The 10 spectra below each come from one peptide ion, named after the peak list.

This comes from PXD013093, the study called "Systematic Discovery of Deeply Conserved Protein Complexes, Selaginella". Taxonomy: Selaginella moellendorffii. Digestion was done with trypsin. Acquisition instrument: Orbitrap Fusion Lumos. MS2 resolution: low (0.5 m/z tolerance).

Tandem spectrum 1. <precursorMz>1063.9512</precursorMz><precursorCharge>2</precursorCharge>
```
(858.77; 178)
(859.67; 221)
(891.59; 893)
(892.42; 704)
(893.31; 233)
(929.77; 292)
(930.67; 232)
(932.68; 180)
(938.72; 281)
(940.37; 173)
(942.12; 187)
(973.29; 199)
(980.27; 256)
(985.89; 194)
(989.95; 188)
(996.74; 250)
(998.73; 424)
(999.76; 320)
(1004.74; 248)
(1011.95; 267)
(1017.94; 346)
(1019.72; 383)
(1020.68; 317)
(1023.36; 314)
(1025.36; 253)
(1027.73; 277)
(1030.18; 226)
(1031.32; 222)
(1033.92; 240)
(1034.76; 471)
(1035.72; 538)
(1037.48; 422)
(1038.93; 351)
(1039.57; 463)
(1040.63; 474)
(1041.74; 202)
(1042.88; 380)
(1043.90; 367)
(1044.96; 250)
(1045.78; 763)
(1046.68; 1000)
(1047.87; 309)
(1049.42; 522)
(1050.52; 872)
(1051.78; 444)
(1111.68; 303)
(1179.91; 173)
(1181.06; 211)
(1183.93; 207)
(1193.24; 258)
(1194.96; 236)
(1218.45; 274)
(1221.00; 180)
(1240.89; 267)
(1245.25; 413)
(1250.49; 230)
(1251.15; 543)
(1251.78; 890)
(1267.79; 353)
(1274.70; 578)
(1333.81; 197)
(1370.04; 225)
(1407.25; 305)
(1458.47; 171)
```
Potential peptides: {"IQEEEEEEDDPM[Oxidation]ETFLK": "very likely, 90%"}
Calculated monoisotopic mass: 2125.8885 Da | Order not shown by the fragments: I1-E8, D9-K17
Assigned peaks: {"1111.68": "y9"}

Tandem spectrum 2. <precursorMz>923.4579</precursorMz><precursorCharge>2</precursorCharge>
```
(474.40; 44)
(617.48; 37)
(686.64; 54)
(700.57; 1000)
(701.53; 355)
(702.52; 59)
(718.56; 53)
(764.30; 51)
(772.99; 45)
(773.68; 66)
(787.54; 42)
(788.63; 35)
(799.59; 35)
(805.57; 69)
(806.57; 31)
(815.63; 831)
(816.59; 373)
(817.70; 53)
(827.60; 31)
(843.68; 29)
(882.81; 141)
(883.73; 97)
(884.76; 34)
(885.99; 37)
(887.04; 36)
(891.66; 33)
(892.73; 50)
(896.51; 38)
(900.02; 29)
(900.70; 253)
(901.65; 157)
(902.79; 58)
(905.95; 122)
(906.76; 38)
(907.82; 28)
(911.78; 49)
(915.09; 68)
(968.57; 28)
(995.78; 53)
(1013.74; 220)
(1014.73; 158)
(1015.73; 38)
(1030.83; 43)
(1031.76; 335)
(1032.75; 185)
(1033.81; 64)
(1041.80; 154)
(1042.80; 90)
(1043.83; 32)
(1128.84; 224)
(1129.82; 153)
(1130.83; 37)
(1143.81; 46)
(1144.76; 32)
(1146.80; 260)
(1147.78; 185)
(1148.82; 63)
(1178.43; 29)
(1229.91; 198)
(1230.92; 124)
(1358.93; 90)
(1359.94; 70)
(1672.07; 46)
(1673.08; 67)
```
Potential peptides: {"GMLWETSLLDPEEGIR": "near certain, 99%"}
Calculated monoisotopic mass: 1844.8978 Da | Order not shown by the fragments: G1-W4, P11-E12, E13-I15
Assigned peaks: {"474.40": "y4", "700.57": "y6 +PE", "815.63": "y7 +D", "1041.80": "y9 +LL", "1128.84": "y10 +S", "1229.91": "y11 +T", "1358.93": "y12 +E", "617.48": "b5", "718.56": "b6 +T", "805.57": "b7 +S", "1031.76": "b9 +LL", "1146.80": "b10 +D", "1672.07": "b15", "787.54": "b7-H2O", "900.70": "b8-H2O", "1013.74": "b9-H2O", "701.53": "y6 M+1", "806.57": "b7 M+1", "816.59": "y7 M+1", "901.65": "b8-H2O M+1", "1014.73": "b9-H2O M+1", "1032.75": "b9 M+1", "1042.80": "y9 M+1", "1129.82": "y10 M+1", "1147.78": "b10 M+1", "1230.92": "y11 M+1", "1359.94": "y12 M+1"}

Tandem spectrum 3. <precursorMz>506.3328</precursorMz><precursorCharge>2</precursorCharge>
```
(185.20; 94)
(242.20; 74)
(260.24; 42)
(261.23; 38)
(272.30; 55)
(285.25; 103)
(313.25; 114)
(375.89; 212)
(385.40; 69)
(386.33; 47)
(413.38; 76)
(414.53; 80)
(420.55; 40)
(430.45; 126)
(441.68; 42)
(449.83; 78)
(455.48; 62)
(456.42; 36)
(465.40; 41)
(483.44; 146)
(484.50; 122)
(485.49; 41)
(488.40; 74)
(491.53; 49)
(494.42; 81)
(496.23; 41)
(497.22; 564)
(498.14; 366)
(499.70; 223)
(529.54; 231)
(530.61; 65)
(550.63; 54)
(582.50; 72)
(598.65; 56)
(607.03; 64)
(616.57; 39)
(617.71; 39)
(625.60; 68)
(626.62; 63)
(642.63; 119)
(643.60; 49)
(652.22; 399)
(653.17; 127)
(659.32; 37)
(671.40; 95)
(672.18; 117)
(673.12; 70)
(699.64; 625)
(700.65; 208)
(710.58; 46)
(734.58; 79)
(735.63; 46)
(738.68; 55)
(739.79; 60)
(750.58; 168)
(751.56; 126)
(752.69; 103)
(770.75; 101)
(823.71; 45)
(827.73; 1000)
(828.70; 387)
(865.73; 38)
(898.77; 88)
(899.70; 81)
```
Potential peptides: {"LAGAGIVGILK": "near certain, 99%"}
Calculated monoisotopic mass: 1010.6488 Da | Order not shown by the fragments: G8-I9
Assigned peaks: {"260.24": "y2 +LK", "430.45": "y4 +GI", "529.54": "y5 +V", "642.63": "y6 +I", "699.64": "y7 +G", "770.75": "y8 +A", "827.73": "y9 +G", "414.53": "y9²⁺", "898.77": "y10 +A", "185.20": "b2 +LA", "313.25": "b4 +GA", "483.44": "b6 +GI", "582.50": "b7 +V", "865.73": "b10 +GIL", "413.38": "y4-NH3", "625.60": "y6-NH3", "465.40": "b6-H2O", "734.58": "b9-H2O", "455.48": "a6", "497.22": "precursor-H2O²⁺", "530.61": "y5 M+1", "643.60": "y6 M+1", "700.65": "y7 M+1", "735.63": "b9-H2O M+1", "828.70": "y9 M+1"}

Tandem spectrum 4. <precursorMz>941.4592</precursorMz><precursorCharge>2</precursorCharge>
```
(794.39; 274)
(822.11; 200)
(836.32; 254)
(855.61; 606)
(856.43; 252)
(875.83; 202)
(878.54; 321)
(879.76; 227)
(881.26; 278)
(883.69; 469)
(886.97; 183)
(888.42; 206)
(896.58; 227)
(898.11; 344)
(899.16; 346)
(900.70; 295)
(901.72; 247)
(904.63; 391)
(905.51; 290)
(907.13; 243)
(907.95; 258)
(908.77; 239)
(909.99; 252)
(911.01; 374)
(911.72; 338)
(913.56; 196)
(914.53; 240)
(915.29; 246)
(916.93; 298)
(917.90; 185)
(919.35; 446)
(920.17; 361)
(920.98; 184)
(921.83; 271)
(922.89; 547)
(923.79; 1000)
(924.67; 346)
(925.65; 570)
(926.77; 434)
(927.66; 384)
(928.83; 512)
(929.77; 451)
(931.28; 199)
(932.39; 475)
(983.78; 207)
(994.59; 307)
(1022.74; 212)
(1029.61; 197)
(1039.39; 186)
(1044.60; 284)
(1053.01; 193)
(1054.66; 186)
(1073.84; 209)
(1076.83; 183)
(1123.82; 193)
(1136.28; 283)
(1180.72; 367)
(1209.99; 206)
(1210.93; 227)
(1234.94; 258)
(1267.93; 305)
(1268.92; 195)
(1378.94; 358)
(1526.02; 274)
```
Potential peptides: {"ADALMLSGESAM[Oxidation]GQFPLK": "very likely, 90%"}
Calculated monoisotopic mass: 1880.9012 Da | Order not shown by the fragments: A1-L6, S10-Q14, P16-K18
Assigned peaks: {"994.59": "y9", "1123.82": "y10 +E", "1180.72": "y11 +G", "1267.93": "y12 +S", "888.42": "b9", "1378.94": "b14", "1526.02": "b15 +F", "932.39": "precursor-H2O²⁺", "1268.92": "y12 M+1"}

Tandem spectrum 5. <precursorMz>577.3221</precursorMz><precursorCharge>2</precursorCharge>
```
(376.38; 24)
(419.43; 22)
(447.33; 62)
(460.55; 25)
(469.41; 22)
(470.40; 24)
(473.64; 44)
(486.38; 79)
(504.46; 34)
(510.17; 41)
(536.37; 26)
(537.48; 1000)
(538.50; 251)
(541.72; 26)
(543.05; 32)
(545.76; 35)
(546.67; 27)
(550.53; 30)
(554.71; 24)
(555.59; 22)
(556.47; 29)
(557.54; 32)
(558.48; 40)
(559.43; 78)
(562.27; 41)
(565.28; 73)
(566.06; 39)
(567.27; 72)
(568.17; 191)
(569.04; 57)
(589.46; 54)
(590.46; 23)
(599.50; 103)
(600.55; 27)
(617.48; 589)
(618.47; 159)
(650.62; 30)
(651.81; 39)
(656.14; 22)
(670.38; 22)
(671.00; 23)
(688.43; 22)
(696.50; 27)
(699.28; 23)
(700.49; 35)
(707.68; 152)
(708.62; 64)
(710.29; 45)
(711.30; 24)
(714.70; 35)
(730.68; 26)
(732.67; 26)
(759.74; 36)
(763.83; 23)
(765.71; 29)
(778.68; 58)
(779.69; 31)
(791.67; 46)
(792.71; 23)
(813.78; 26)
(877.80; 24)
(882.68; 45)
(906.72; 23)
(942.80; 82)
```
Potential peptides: {"FDLAGIPPAPR": "near certain, 99%"}
Calculated monoisotopic mass: 1152.6291 Da | Order not shown by the fragments: F1-L3, P7-A9, P10-R11
Assigned peaks: {"537.48": "y5", "650.62": "y6 +I", "707.68": "y7 +G", "778.68": "y8 +A", "376.38": "b3 +FDL", "447.33": "b4 +A", "504.46": "b5 +G", "617.48": "b6 +I", "882.68": "b9 +PPA", "486.38": "b5-H2O", "599.50": "b6-H2O", "696.50": "b7-H2O", "419.43": "a4", "538.50": "y5 M+1", "600.55": "b6-H2O M+1", "618.47": "b6 M+1", "708.62": "y7 M+1", "779.69": "y8 M+1"}

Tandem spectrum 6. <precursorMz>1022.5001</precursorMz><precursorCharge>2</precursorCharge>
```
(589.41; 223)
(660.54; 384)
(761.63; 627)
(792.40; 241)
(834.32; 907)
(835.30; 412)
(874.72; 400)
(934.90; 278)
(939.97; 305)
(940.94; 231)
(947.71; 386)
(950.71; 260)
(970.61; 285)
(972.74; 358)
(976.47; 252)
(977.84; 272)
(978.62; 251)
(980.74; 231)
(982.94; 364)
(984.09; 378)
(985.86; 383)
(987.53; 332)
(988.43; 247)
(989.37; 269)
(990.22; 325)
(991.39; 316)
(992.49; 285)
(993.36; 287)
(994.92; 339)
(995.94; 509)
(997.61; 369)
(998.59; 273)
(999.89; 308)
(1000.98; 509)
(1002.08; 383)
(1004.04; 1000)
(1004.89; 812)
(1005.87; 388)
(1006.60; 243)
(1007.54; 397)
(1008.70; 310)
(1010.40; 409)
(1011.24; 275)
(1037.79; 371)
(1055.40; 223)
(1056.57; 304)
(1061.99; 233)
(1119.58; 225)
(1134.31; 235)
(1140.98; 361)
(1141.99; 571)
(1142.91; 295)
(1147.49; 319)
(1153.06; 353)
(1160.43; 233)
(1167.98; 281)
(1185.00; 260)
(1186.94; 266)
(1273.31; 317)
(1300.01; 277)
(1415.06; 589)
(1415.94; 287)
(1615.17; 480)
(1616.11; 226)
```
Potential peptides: {"TAASVSIDDFYLTAADQQK": "near certain, 99%"}
Calculated monoisotopic mass: 2042.9797 Da | Protein: Phosphoribulokinase/uridine kinase domain-containing protein (SELMODRAFT_97903, D8RPL1) | Position in protein: 124-142 | Order not shown by the fragments: T1-V5, S6-I7, A15-K19
Assigned peaks: {"589.41": "y5", "660.54": "y6 +A", "761.63": "y7 +T", "874.72": "y8 +L", "1037.79": "y9 +Y", "1185.00": "y10 +F", "1300.01": "y11 +D", "1415.06": "y12 +D", "1615.17": "y14 +SI", "1415.94": "y12 M+1", "1616.11": "y14 M+1"}

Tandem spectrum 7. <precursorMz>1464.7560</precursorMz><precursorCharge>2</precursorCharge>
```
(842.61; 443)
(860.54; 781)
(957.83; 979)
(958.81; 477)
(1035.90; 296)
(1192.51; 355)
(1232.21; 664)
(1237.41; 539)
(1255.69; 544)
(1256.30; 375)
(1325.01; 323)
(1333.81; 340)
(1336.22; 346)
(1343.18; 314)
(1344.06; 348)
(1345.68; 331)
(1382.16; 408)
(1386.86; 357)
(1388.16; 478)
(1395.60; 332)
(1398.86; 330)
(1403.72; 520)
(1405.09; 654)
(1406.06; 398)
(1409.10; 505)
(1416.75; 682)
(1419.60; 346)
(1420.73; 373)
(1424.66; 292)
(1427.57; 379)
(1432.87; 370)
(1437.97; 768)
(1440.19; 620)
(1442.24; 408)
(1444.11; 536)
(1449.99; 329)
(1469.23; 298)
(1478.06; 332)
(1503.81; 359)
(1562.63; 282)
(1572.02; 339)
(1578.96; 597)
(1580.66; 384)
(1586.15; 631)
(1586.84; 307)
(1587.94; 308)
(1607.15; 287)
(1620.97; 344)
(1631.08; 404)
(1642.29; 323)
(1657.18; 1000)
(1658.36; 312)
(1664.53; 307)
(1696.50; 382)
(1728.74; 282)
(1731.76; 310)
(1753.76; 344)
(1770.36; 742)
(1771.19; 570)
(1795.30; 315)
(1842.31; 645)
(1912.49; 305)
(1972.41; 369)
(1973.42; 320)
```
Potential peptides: {"AFADALDGVPMALAENSGLQPIDTLTAVK": "very likely, 90%"}
Calculated monoisotopic mass: 2927.4950 Da | Order not shown by the fragments: A1-P10, M11-A12, E15-N16, S17-K29
Assigned peaks: {"1343.18": "y13", "1586.15": "y15 +EN", "1657.18": "y16 +A", "1770.36": "y17 +L", "1972.41": "y19 +MA", "1344.06": "b14", "842.61": "b9-H2O", "860.54": "b9 or y8", "957.83": "y9 or b10", "1658.36": "y16 M+1", "1771.19": "y17 M+1", "1973.42": "y19 M+1"}

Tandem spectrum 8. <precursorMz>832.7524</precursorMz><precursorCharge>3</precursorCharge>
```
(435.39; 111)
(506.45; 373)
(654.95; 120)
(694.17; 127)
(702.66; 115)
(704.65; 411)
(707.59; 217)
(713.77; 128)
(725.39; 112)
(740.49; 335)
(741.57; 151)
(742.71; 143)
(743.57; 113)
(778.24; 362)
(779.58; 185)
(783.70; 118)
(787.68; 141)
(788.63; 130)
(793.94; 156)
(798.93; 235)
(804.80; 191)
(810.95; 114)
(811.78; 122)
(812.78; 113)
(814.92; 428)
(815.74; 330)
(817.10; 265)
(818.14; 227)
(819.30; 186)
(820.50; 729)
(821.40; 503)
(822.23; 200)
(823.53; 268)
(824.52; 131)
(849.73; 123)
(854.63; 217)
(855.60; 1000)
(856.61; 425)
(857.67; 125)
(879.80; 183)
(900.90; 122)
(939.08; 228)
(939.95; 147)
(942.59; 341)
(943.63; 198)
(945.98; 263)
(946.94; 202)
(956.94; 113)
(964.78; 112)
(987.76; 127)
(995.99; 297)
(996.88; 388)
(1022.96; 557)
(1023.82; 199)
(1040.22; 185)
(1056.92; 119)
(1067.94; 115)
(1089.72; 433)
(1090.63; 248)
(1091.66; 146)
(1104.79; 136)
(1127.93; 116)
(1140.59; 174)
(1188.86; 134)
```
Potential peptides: {"GDIVANAAAAGAAAALVFSDPFDYAK": "very likely, 90%"}
Calculated monoisotopic mass: 2495.2333 Da | Protein: Uncharacterized protein AMP1B-2 (AMP1B-2, D8RA58) | Position in protein: 200-225 | Order not shown by the fragments: G1-V4, A5-A10, G11-L16, P21-K26
Assigned peaks: {"740.49": "y6", "855.60": "y7 +D", "942.59": "y8 +S", "1089.72": "y9 +F", "1188.86": "y10 +V", "1056.92": "y22²⁺", "854.63": "b10", "654.95": "b16²⁺", "704.65": "b17²⁺ +V", "778.24": "b18²⁺ +F", "741.57": "y6 M+1", "856.61": "y7 M+1", "943.63": "y8 M+1", "1090.63": "y9 M+1"}

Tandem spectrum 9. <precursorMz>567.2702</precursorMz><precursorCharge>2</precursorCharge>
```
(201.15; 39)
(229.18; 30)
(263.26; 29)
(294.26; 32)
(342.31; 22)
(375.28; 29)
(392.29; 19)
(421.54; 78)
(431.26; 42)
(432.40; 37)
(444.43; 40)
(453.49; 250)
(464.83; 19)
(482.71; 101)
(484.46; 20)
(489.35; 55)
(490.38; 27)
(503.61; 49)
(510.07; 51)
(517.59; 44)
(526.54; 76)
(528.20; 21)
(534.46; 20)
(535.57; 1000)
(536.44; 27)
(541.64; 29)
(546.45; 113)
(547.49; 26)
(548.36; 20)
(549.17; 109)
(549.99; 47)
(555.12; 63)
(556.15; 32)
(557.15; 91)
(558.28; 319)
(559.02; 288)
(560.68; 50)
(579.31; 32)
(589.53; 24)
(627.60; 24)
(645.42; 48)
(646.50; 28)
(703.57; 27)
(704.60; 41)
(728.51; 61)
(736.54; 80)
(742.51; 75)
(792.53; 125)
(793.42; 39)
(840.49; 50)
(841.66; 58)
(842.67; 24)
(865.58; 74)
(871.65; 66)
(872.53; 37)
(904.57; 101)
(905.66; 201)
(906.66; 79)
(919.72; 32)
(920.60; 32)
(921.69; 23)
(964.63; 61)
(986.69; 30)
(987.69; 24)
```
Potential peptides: {"DIIM[Oxidation]VDHM[Oxidation]K": "near certain, 99%"}
Calculated monoisotopic mass: 1132.5257 Da | Protein: Adenosylhomocysteinase (SELMODRAFT_158886, D8SW83) | Position in protein: 329-337 | Order not shown by the fragments: D1-I2, M8-K9
Assigned peaks: {"294.26": "y2 +M[Oxidation]K", "431.26": "y3 +H", "546.45": "y4 +D", "645.42": "y5 +V", "792.53": "y6 +M[Oxidation]", "905.66": "y7 +I", "453.49": "y7²⁺", "229.18": "b2 +DI", "342.31": "b3 +I", "489.35": "b4 +M[Oxidation]", "703.57": "b6 +VD", "840.49": "b7 +H", "558.28": "precursor-H2O²⁺", "547.49": "y4 M+1", "793.42": "y6 M+1", "906.66": "y7 M+1"}

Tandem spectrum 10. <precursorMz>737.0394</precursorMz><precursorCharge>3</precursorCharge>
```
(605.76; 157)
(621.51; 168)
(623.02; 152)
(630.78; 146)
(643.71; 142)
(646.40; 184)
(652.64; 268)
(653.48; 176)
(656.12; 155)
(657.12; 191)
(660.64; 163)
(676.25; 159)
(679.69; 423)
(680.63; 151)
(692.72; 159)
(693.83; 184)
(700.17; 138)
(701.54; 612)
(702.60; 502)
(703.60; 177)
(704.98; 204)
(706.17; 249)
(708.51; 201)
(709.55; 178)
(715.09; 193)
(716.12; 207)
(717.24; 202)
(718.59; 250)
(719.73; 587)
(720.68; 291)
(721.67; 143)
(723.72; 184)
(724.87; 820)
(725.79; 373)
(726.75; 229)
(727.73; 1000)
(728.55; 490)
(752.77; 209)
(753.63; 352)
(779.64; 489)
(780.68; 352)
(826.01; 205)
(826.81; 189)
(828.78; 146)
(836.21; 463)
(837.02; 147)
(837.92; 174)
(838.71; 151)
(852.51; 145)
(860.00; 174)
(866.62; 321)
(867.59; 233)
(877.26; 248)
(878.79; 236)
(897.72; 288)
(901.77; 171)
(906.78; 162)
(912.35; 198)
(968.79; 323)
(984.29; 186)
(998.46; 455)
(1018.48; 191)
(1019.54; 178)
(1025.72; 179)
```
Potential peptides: {"VSGPVVIAENM[Oxidation]AGAAM[Oxidation]YELVR": "very likely, 90%"}
Calculated monoisotopic mass: 2208.0919 Da | Protein: V-type proton ATPase catalytic subunit A (SELMODRAFT_169650, D8RAI7) | Position in protein: 22-42 | Order not shown by the fragments: V1-V6, E9-A12, M16-E18, L19-V20
Assigned peaks: {"897.72": "y7", "1025.72": "y9 +GA", "779.64": "y14²⁺", "836.21": "y15²⁺ +I", "652.64": "b7", "723.72": "b8 +A", "621.51": "b13²⁺", "657.12": "b14²⁺ +A", "692.72": "b15²⁺ +A", "912.35": "b18²⁺ +M[Oxidation]YE", "1018.48": "b20²⁺ +LV", "679.69": "y5 or y12²⁺", "968.79": "y8 or b19²⁺"}